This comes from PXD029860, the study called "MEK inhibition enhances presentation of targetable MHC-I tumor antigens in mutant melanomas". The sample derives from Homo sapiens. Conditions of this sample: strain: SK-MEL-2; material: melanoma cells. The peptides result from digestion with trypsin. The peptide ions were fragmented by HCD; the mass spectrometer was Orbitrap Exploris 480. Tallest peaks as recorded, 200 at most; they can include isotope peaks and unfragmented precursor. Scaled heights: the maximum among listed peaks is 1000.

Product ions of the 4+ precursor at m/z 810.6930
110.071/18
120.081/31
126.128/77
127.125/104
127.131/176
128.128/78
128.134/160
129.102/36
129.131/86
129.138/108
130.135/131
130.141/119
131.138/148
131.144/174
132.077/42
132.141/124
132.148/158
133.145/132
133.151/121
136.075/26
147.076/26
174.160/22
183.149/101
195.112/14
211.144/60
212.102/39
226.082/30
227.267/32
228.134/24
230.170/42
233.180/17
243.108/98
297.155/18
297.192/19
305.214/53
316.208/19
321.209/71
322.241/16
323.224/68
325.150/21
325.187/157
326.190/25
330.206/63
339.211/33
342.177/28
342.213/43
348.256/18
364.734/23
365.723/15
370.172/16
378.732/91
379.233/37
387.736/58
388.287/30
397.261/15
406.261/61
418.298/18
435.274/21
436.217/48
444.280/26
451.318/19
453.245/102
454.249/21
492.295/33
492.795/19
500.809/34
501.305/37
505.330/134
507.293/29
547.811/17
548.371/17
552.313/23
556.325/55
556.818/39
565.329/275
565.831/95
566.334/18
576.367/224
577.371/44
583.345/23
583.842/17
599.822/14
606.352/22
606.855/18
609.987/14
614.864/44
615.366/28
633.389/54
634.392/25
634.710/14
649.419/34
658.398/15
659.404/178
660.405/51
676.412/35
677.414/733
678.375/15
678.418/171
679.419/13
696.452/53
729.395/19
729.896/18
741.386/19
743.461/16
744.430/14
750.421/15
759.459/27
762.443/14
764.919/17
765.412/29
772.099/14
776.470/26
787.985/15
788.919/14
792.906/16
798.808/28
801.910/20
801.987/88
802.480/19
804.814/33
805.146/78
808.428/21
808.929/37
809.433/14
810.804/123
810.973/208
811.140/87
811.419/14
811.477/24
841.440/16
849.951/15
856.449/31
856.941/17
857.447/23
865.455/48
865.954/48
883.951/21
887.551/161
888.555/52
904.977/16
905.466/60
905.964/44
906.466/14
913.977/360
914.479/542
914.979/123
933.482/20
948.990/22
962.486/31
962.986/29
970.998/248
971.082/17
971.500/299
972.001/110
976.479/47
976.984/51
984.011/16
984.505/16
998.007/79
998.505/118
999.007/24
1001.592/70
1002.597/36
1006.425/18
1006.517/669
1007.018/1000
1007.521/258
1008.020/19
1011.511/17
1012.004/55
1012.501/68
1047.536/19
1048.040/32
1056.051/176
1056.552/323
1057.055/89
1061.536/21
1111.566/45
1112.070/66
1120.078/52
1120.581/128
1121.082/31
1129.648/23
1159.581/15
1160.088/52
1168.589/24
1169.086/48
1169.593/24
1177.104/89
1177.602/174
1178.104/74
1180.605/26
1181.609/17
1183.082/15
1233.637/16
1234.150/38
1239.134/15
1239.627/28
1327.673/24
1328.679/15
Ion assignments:
147.076 → y1
856.449 → y7
729.395 → y13^2+
764.919 → y14^2+
808.428 → y15^2+
865.455 → y16^2+
913.977 → y17^2+
970.998 → y18^2+
1006.517 → y19^2+
1056.051 → y20^2+
1120.078 → y21^2+
1177.104 → y22^2+
1233.637 → y23^2+
406.261 → b1
505.330 → b2
576.367 → b3
677.414 → b4
887.551 → b6
1001.592 → b7
1129.648 → b8
228.134 → y2-H2O
741.386 → y6-H2O
1180.605 → y11-NH3
1327.673 → y12-NH3
904.977 → y17-H2O^2+
905.466 → y17-NH3^2+
962.486 → y18-NH3^2+
998.007 → y19-NH3^2+
1047.536 → y20-NH3^2+
1111.566 → y21-NH3^2+
1168.589 → y22-NH3^2+
659.404 → b4-H2O
548.371 → a3
649.419 → a4
183.149 → int(PL-CO)
211.144 → int(PL)
212.102 → int(NP)
243.108 → int(NQ)
325.187 → int(PLN)
342.177 → int(NQV)
370.172 → int(PNSA)
453.245 → int(PLNQ)
552.313 → int(PLNQV)
120.081 → imm(F)
305.214 → tag ion
126.128 → tag reporter
127.125 → tag reporter
127.131 → tag reporter
128.128 → tag reporter
128.134 → tag reporter
129.131 → tag reporter
129.138 → tag reporter
130.135 → tag reporter
130.141 → tag reporter
131.138 → tag reporter
131.144 → tag reporter
132.141 → tag reporter
132.148 → tag reporter
133.145 → tag reporter
133.151 → tag reporter
326.190 → int(PLN) 13C
454.249 → int(PLNQ) 13C
577.371 → b3 13C
660.405 → b4-H2O 13C
678.418 → b4 13C
679.419 → b4 13C2
729.896 → y13^2+ 13C
808.929 → y15^2+ 13C
809.433 → y15^2+ 13C2
857.447 → y7 13C
865.954 → y16^2+ 13C
888.555 → b6 13C
905.964 → y17-NH3^2+ 13C
906.466 → y17-NH3^2+ 13C2
914.479 → y17^2+ 13C
914.979 → y17^2+ 13C2
962.986 → y18-NH3^2+ 13C
971.500 → y18^2+ 13C
972.001 → y18^2+ 13C2
998.505 → y19-NH3^2+ 13C
999.007 → y19-NH3^2+ 13C2
1002.597 → b7 13C
1007.018 → y19^2+ 13C
1007.521 → y19^2+ 13C2
1008.020 → y19^2+ 13C3
1048.040 → y20-NH3^2+ 13C
1056.552 → y20^2+ 13C
1057.055 → y20^2+ 13C2
1112.070 → y21-NH3^2+ 13C
1120.581 → y21^2+ 13C
1121.082 → y21^2+ 13C2
1169.086 → y22-NH3^2+ 13C
1169.593 → y22-NH3^2+ 13C2
1177.602 → y22^2+ 13C
1178.104 → y22^2+ 13C2
1181.609 → y11-NH3 13C
1234.150 → y23^2+ 13C
1328.679 → y12-NH3 13C
Likeliest peptide: [TMTpro]-TVATPLNQVANPNSAIFGGARPREEVVQ, almost certain
Chemical formula: C135[13C]7H232N40[15N]2O44
Theoretical neutral mass: 3238.7383 Da
Intensity explained: 75%
Bonds covered: 17 of 27
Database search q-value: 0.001
Protein match: Eukaryotic translation initiation factor 4H (EIF4H, Q15056)
Organism: Homo sapiens
Measured neutral mass: 3238.743 Da
Cleavage: one end was not made by the enzyme